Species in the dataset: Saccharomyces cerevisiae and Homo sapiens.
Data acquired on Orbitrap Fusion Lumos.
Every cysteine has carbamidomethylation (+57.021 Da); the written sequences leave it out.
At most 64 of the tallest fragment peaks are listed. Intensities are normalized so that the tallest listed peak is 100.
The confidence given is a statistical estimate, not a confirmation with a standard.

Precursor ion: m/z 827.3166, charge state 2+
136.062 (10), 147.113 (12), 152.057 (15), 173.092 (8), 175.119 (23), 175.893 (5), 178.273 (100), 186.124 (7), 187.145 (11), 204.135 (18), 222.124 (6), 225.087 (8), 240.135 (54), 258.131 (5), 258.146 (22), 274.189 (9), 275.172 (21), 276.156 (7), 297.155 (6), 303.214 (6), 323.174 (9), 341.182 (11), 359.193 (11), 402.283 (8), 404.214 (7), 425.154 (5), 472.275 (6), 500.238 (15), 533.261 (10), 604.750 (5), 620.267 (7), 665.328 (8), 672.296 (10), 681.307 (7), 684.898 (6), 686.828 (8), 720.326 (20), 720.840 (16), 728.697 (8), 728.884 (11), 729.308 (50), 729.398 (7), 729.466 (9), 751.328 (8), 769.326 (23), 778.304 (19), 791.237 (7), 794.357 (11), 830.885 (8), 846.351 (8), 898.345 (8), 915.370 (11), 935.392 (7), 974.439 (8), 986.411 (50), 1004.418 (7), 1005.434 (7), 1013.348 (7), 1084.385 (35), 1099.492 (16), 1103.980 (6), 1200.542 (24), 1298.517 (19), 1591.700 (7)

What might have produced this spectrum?
EKTIAS[+79.9663]DS[+79.9663]EEEAGK
Probability correct: 0.98

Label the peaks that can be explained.
* 147.11 = y1+
* 186.12 = y2-H2O+
* 204.14 = y2+
* 240.14 = b2-H2O+
* 258.15 = b2+
* 275.17 = y3+
* 341.18 = b3-H2O+
* 359.19 = b3+
* 404.21 = y4+
* 472.28 = b4+
* 533.26 = y5+
* 846.35 = y8-H3PO4+
* 1013.35 = y9-H3PO4+
* 1084.39 = y10-H3PO4+
* 1298.52 = y12-H3PO4+